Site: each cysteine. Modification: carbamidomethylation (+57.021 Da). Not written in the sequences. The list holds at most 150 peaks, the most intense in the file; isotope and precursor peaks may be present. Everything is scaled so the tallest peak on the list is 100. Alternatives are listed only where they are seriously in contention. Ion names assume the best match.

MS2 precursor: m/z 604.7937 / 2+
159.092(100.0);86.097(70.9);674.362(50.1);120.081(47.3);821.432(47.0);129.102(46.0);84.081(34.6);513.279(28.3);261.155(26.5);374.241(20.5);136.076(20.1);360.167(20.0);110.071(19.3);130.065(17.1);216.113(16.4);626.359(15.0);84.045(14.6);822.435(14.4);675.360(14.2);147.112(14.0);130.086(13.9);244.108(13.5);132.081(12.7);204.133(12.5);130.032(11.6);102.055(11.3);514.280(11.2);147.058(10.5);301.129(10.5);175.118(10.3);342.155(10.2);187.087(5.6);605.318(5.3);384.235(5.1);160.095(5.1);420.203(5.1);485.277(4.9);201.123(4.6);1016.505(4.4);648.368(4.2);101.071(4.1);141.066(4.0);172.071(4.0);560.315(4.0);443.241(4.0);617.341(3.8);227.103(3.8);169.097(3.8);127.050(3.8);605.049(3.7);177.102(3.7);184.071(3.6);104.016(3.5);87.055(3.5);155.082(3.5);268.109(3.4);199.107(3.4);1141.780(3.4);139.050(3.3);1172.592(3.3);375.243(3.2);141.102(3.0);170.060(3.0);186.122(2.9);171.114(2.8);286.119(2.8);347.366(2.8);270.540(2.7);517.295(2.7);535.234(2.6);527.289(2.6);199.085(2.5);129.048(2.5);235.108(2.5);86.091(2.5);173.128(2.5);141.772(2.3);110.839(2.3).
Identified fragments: 159.092 -> W immonium, 86.097 -> L/I immonium, 674.362 -> y(7), 120.081 -> F immonium, 821.432 -> y(8), 129.102 -> y(1)-H2O, 84.081 -> K-NH3 immonium, 261.155 -> y(3), 374.241 -> y(4), 216.113 -> GW-CO internal, 822.435 -> y(8) iso1, 675.360 -> y(7) iso1, 147.112 -> y(1), 130.086 -> y(1)-NH3, 244.108 -> GW internal, 204.133 -> y(2), 301.129 -> GGW internal, 160.095 -> W immonium iso1, 560.315 -> y(5), 617.341 -> y(6), 127.050 -> b(2)-H2O, 184.071 -> b(3)-H2O, 375.243 -> y(4) iso1, 186.122 -> y(2)-H2O, 171.114 -> LG internal, 535.234 -> b(5)
Leading candidate: GSGWFGGWLGGK
Estimated confidence: almost certain
Modified residues: none; Elemental formula: C58H77N15O14; Calculated monoisotopic mass: 1207.5774 Da; Error: -3.8 ppm; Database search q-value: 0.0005; Species: Mytilus edulis; Measured neutral mass: 1207.573 Da; Residues whose order the peaks leave open: G1-W4

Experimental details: The biological material was derived from Mytilus edulis. Sample conditions: material: digestive gland mitochondria; extract: phosphoprotein enrichment; treatment: hypoxia-reoxygenation (10 min anoxia, 15 min reoxygenation). The protease used was trypsin. Measurements were performed with Q Exactive as the instrument.